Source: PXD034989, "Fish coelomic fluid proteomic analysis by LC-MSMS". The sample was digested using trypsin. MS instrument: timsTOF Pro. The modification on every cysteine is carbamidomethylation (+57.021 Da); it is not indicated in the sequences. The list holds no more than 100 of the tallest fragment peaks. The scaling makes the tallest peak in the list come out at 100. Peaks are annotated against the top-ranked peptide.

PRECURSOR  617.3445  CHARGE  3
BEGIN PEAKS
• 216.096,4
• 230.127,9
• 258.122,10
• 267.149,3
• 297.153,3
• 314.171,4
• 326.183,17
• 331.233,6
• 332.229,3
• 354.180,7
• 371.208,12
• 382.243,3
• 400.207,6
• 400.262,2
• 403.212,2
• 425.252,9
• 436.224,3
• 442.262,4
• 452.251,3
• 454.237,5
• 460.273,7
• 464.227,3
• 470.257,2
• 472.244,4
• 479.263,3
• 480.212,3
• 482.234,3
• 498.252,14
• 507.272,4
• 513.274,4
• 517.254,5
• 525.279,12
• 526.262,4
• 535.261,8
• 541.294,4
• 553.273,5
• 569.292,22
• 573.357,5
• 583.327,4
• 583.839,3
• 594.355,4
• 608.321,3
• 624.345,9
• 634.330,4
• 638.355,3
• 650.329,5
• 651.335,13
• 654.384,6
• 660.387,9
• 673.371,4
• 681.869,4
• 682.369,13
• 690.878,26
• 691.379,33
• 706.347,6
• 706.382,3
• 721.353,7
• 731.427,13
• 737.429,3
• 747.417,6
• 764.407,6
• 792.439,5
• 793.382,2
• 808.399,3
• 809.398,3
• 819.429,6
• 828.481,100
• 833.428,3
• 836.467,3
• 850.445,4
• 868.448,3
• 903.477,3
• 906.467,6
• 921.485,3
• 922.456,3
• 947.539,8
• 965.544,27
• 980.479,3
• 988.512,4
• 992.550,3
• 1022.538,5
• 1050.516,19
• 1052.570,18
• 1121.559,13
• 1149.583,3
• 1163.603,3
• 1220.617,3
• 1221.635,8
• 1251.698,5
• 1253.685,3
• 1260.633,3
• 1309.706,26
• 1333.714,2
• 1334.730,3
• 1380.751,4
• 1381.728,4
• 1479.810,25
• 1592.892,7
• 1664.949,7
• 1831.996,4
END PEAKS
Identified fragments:
| m/z | ion |
|---|---|
| 331.233 | y3 +ALK |
| 460.273 | y4 +E |
| 573.357 | y5 +L |
| 660.387 | y6 +S |
| 731.427 | y7 +A |
| 828.481 | y8 +P |
| 965.544 | y9 +H |
| 1052.570 | y10 +S |
| 583.327 | y11 2+ +L |
| 1309.706 | y13 +GS |
| 1380.751 | y14 +A |
| 690.878 | y14 2+ |
| 1479.810 | y15 +V |
| 1592.892 | y16 +L |
| 258.122 | b2 +WA |
| 371.208 | b3 +L |
| 1022.538 | b10 |
| 442.262 | y4-H2O |
| 947.539 | y9-H2O |
| 681.869 | y14-H2O 2+ |
| 682.369 | y14-NH3 2+ |
| 230.127 | a2 |
| 216.096 | int(AGS) |
| 314.171 | int(LEA) |
| 498.252 | int(PASLE) |
| 569.292 | int(PASLEA) |
| 691.379 | y14 2+ M+1 |
Call: WALVAGSLSHPASLEALK
Match confidence: 0.99
Other possibilities: n/a
Bond coverage: 13 of 17
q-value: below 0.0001
Precursor neutral mass: 1849.012 Da
Residues the ladder does not order: W1-A2, G6-S7, A16-K18